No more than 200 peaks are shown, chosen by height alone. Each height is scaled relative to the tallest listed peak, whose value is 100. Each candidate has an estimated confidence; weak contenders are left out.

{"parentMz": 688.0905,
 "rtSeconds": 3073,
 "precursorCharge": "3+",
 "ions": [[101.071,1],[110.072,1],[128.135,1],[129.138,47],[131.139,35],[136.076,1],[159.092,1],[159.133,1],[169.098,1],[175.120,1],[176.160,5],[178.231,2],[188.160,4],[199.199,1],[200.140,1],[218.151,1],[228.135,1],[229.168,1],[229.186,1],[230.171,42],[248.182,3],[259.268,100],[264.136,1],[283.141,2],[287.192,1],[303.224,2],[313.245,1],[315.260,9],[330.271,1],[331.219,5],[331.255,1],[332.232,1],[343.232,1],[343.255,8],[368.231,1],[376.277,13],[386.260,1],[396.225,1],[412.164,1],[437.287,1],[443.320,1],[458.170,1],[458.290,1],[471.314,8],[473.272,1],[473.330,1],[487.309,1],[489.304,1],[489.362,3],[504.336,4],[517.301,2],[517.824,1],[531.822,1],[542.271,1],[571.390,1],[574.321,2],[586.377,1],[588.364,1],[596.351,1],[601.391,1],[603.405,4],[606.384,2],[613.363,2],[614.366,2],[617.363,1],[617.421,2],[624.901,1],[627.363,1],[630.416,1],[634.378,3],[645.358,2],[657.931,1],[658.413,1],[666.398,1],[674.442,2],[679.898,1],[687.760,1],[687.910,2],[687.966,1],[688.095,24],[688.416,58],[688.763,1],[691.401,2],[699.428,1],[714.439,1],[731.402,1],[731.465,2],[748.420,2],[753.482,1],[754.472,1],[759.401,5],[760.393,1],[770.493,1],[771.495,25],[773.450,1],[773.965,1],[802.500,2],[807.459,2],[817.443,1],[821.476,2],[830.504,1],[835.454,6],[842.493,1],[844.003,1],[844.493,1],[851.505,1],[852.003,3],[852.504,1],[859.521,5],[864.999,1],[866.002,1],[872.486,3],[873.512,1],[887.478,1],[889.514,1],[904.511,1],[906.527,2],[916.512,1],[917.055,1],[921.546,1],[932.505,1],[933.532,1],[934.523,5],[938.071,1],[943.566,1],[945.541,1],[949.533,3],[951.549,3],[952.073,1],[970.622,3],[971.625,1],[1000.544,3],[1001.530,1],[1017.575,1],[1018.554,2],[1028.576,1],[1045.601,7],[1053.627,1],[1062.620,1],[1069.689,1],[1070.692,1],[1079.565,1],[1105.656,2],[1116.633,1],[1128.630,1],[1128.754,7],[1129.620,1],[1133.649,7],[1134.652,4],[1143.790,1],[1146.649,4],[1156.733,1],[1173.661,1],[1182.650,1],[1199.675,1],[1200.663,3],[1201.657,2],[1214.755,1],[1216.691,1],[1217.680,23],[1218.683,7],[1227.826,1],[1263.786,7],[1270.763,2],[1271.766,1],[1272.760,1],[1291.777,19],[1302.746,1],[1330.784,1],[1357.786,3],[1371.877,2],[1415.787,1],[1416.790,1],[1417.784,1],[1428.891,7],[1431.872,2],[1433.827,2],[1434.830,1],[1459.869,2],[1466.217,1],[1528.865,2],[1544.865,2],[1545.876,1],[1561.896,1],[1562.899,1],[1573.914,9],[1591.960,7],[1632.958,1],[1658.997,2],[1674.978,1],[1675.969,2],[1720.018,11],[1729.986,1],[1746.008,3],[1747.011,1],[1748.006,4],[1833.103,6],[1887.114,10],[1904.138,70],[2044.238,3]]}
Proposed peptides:
  [+229.1629]-IQYGGSVK[+229.1629]PANIK[+229.1629] (confidence 99%)
Modified residues: a TMT 6/10/11-plex tag on the N-terminus, a TMT 6/10/11-plex tag on K8 and a TMT 6/10/11-plex tag on K13; Chemical formula: C86[13C]12H163N20[15N]3O24; Error: -2.8 ppm; Intensity explained: 41%; Protein: Triosephosphate isomerase (tpiA, P27876); Protein positions: 208-220
Matched peaks:
101.071 Q immonium
128.135 reporter ion
129.138 reporter ion
131.139 reporter ion
136.076 Y immonium
230.171 cleaved tag
283.141 int(PAN)
315.260 a1
343.255 b1
376.277 y1
396.225 int(PANI)
443.320 a2
471.314 b2
489.362 y2
586.377 y3-NH3
601.391 int(GSVK[+229.1629])
603.405 y3
606.384 a3
634.378 b3
657.931 y8++
674.442 y4
688.095 prec+++
691.401 b4
731.402 b5-NH3
748.420 b5
754.472 y5-NH3
771.495 y5
807.459 a6
817.443 b6-H2O
835.454 b6
844.003 b12++
851.505 y12-H2O++
852.003 y12-NH3++
852.504 y12-NH3++ M+1
906.527 a7
916.512 b7-H2O
934.523 b7
1128.754 y6
1227.826 y7
1263.786 a8
1291.777 b8
1371.877 y9
1428.891 y10
1431.872 a10
1459.869 b10
1573.914 b11
1591.960 y11
1720.018 y12

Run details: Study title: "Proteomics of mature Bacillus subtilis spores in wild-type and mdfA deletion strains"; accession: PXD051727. The biological source of the sample is Bacillus subtilis PY79. Sample conditions: strain: PY79; material: mature spores; extract: high pH reversed-phase peptide fraction; fraction: 7. Protein cleavage by trypsin. Instrument = Orbitrap Fusion.